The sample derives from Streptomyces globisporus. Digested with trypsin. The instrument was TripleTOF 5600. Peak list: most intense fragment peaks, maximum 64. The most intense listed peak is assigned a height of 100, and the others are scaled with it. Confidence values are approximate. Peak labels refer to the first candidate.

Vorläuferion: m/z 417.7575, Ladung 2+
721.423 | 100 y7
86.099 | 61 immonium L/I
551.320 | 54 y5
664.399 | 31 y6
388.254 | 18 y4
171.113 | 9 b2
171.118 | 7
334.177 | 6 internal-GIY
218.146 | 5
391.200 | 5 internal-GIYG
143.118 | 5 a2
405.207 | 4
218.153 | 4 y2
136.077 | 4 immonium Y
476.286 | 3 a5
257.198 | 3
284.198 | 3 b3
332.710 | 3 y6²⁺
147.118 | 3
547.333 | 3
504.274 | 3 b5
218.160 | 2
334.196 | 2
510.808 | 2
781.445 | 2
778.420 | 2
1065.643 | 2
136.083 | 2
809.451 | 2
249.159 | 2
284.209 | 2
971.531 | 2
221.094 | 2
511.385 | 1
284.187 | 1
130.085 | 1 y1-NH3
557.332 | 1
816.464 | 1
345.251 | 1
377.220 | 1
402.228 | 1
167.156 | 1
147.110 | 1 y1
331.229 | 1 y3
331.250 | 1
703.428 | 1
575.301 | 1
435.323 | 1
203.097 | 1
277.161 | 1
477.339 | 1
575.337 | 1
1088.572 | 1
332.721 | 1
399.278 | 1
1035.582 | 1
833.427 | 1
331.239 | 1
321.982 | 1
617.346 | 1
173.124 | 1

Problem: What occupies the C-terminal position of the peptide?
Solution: K = lysine.

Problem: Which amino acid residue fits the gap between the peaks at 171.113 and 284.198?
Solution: That is a gap of 113.085, so it matches leucine or isoleucine (L/I) (residue mass 113.084).

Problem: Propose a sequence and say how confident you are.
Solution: LGIYGLAK
Est. probability: 0.99
Other candidates: none in contention

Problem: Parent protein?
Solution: Cytochrome bc1 complex cytochrome b subunit (SGL43_01248, A0ABM9GU85), residues 33 to 40 (other genes whose proteins hold it: 1).

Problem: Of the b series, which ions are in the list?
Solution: b2, b3 and b5.

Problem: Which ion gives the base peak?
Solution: That's y7 at m/z 721.423, in other words the last 7 residues (GIYGLAK), charge 1+.

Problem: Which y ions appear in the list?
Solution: y1, y2, y3, y4, y5, y6 and y7.